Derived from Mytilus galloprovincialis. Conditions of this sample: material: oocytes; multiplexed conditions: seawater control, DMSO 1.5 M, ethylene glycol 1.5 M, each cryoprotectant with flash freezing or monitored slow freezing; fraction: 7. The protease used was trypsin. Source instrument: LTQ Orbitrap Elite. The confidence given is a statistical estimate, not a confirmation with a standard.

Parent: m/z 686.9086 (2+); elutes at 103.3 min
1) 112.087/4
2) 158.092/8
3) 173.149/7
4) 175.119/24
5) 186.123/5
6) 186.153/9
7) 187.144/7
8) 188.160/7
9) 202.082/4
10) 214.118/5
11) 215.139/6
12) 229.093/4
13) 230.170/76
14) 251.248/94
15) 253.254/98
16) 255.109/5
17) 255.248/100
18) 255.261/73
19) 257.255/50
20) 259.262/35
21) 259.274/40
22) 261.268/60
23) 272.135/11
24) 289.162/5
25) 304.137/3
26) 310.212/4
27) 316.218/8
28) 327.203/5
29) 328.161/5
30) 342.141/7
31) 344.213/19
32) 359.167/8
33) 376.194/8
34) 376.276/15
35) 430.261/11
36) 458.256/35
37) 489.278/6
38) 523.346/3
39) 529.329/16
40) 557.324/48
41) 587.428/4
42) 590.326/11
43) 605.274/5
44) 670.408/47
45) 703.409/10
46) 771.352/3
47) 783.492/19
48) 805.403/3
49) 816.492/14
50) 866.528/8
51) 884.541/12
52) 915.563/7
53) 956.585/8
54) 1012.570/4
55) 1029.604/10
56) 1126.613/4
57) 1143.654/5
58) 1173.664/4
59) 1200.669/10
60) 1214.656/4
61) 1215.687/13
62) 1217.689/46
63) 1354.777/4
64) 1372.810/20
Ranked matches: {"(+229.16)-NNVLITISNR": "99%"}
Elemental formula: C56[13C]4H106N17[15N]O18
Bonds covered: 9 of 9
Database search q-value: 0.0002
Source protein: Obscurin-RhoGEF (MGAL_10B050380, A0A8B6D3Z8)
Position in protein: 1534-1543
Observed mass: 1371.803 Da
Explained peaks: y1 = 175.119 | y2 = 289.162 | y3 = 376.194 | y4 = 489.278 | y5 = 590.326 | y6 = 703.409 | y7 = 816.492 | y8 = 915.563 | y9 = 1029.604 | b1 = 344.213 | b2 = 458.256 | b3 = 557.324 | b4 = 670.408 | b5 = 783.492 | b6 = 884.541 | y1-NH3 = 158.092 | y2-NH3 = 272.135 | y3-NH3 = 359.167 | y9-NH3 = 1012.570 | b6-H2O = 866.528 | a1 = 316.218 | a2 = 430.261 | a3 = 529.329 | p = 1372.810 | NVL internal = 327.203 | immonium R-NH3 = 112.087 | whole tag = 230.170